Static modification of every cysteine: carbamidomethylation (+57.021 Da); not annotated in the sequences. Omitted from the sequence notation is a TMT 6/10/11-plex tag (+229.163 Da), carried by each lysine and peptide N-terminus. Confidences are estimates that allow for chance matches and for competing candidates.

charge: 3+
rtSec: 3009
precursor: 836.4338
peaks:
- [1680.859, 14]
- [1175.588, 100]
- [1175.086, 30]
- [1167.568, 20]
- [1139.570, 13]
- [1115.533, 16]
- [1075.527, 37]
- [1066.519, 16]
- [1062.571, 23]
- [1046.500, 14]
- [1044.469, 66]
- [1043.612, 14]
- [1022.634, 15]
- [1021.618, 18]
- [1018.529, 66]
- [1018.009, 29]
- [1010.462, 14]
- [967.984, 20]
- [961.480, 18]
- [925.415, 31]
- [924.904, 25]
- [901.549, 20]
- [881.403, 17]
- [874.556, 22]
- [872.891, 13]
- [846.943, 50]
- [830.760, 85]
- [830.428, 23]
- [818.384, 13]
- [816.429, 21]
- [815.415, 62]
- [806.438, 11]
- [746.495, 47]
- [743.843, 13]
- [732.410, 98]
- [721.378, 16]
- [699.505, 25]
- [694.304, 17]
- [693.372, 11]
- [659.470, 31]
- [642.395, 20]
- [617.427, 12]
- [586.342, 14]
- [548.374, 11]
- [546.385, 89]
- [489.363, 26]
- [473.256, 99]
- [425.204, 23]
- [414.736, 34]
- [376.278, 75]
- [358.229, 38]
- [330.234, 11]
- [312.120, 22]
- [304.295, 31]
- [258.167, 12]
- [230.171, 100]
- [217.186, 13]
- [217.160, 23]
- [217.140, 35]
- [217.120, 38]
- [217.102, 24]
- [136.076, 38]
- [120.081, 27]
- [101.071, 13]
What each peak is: none
Putative peptide: unassigned
Precursor neutral mass: 2506.280 Da

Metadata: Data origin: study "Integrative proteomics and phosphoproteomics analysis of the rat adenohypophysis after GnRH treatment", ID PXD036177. organism=Rattus norvegicus. Recorded for this sample: material: adenohypophysis; multiplexed conditions: negative control and GnRH (gonadorelin) treated. enzyme=trypsin. The spectra come from Q Exactive HF, and fragmentation was by HCD.